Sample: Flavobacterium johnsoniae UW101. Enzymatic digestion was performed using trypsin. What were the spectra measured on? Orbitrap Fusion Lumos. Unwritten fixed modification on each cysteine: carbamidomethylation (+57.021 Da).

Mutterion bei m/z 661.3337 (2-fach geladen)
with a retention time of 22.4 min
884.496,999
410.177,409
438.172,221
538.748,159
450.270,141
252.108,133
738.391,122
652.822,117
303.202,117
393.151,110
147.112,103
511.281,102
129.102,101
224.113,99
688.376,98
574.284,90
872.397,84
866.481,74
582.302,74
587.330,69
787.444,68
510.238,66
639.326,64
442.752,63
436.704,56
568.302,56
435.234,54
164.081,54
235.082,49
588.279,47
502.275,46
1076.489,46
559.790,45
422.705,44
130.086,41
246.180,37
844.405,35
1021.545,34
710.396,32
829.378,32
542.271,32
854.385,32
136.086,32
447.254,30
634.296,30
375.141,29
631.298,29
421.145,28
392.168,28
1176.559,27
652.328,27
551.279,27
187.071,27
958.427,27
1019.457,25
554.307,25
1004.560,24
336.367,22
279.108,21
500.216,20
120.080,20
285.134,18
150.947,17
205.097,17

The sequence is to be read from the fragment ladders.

The 2+ precursor ion, m/z 661.3337, has neutral mass 1320.653 Da.

Here is the y series, read from the C-terminus and starting from water plus a proton (19.018):
y1 147.112: +128.094 = K
y2 246.180: +99.068 = V
y3 303.202: +57.022 = G
y4 450.270: +147.068 = F
y5 587.330: +137.060 = H
y6 688.376: +101.046 = T
y7 787.444: +99.068 = V
y8 884.496: +97.052 = P
y9 1021.545: +137.049 = H
Intact peptide (MH+) less the final y ion: 300.12 = a gap consistent with H + Y, or N + W

The b series goes from the N-terminus, and its starting value is a proton (1.007):
b? 187.071: +186.064 = a gap consistent with W, or A + D, or E + G
b? 438.172: +251.101 = a gap consistent with H + N
b? 634.296: +196.124 = a gap consistent with P + V
b? 872.397: +238.101 = a gap consistent with H + T
b? 1019.457: +147.060 = F
b? 1076.489: +57.032 = G
Taking water and the last b ion from MH+ leaves 227.16 = a gap consistent with K + V

Joining the ladders at b 187.071 and y 1021.545: 114.05 = N

That gives {186.064}NHPVTHFGVK; these steps do not settle the rest.

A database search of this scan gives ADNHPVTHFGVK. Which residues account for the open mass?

AD accounts for the 186.064 gap (calc. 186.064).
Calculated mass 1320.657 Da; observed 1320.653 Da.

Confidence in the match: very strong
Fragment annotation: 120.080: F immonium | 129.102: y(1)-H2O | 130.086: y(1)-NH3 | 147.112: y(1) | 187.071: b(2) | 205.097: internal FG | 224.113: internal NH-CO | 246.180: y(2) | 252.108: internal NH | 285.134: internal HF | 303.202: y(3) | 410.177: a(4) | 421.145: b(4)-NH3 | 435.234: internal HPVT | 436.704: b(8)²⁺ | 438.172: b(4) | 442.752: y(8)²⁺ | 450.270: y(4) | 502.275: y(9)-H2O²⁺ | 510.238: b(9)²⁺ | 511.281: y(9)²⁺ | 538.748: b(10)²⁺ | 559.790: y(10)-NH3²⁺ | 568.302: y(10)²⁺ | 582.302: internal PVTHF | 587.330: y(5) | 588.279: b(11)²⁺ | 634.296: b(6) | 639.326: internal PVTHFG | 652.328: p-H2O²⁺ | 652.822: p-NH3²⁺ | 688.376: y(6) | 787.444: y(7) | 844.405: a(8) | 854.385: b(8)-H2O | 866.481: y(8)-H2O | 872.397: b(8) | 884.496: y(8) | 1019.457: b(9) | 1021.545: y(9) | 1076.489: b(10)